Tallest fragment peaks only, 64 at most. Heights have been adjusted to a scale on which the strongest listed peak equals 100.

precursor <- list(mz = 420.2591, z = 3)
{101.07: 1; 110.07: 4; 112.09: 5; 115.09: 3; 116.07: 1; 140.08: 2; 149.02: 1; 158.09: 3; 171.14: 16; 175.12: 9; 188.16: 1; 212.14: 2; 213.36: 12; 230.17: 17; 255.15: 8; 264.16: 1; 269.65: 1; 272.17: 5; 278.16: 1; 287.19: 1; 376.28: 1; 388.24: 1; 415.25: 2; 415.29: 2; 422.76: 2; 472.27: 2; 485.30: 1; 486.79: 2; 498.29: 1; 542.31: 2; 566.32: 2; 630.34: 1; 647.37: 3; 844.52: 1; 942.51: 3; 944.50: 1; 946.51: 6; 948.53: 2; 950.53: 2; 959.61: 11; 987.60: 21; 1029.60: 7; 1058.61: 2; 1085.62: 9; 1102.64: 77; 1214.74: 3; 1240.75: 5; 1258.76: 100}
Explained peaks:
y1	175.12
y2	272.17
y6	844.52
y6 2+	422.76
y7 2+	486.79
b1	287.19
b2	415.25
b3	472.27
b5	630.34
b6	987.60
y1-NH3	158.09
y2-NH3	255.15
b6-H2O 2+	485.30
a6	959.61
precursor	1258.76
immonium Q	101.07
immonium R-NH3	112.09
tag ion	230.17
Leading candidate: (+229.16)-GQGTGK(+229.16)PR, 99%
Elemental formula: C48[13C]8H97N15[15N]2O15 | Calculated monoisotopic mass: 1257.7559 Da | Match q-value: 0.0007 | Protein match: NADPH:adrenodoxin oxidoreductase, mitochondrial (FDXR, P22570) | Taxon: Homo sapiens

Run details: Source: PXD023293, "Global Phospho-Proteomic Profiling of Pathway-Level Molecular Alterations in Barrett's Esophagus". The specimen is from Homo sapiens. The sample: material: esophageal biopsy; multiplexed: Barrett's esophagus, paired adjacent normal and non-Barrett's control biopsies. Digest: trypsin. Instrument used: Q Exactive HF-X. The peak lists were processed by MaxQuant, which moves fragments of known charge to their 1+ m/z.